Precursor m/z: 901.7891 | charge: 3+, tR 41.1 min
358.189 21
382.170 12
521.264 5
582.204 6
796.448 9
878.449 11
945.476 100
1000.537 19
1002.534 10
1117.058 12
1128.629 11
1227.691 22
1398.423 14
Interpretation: LDATANDIPSDTFDVKGFPTIYFR (prob. 0.60)
Neutral mass: 2702.345 Da
Assigned peaks:
- 796.448: y6
- 945.476: y16^2
- 1000.537: y8
- 1128.629: y9
- 1227.691: y10

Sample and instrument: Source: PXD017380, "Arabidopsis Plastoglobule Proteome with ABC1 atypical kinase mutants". Derived from Arabidopsis thaliana. Sample conditions: strain: Col-0; time: 2.5 weeks growth; medium: soil, 16 hour photoperiod. Protease used: trypsin. Data acquired on Q Exactive.